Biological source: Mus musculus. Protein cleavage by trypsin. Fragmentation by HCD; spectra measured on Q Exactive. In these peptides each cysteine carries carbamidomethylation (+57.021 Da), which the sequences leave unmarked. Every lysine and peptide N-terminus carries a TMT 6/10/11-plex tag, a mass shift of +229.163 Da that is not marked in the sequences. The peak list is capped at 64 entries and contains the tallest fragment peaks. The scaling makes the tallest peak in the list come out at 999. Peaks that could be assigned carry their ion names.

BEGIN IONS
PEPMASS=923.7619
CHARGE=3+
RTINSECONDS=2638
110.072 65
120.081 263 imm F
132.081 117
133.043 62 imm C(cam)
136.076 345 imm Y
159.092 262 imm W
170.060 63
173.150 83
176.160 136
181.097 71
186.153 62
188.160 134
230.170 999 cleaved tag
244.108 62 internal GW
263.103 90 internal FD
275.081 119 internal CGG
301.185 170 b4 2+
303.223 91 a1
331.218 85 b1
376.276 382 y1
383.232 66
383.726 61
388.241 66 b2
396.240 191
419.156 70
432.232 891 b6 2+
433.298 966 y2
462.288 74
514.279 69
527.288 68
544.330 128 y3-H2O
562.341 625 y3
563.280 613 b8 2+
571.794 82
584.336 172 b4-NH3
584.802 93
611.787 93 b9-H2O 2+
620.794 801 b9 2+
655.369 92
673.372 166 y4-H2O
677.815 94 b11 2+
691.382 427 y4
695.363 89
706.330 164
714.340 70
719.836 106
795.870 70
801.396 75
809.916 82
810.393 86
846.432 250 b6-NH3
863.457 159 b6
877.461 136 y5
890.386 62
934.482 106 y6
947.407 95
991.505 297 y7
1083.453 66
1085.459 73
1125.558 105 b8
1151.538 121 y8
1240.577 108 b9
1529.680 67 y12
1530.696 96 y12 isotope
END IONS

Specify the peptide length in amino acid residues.
21 residues.

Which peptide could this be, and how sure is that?
TGGRFDFDDGGTYCGGWEEGK [0.99]

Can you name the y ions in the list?
y1, y2, y3, y4, y5, y6, y7, y8 and y12.

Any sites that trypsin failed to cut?
1 found, after R4.

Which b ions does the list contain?
b1, b2, b4, b6, b8, b9 and b11.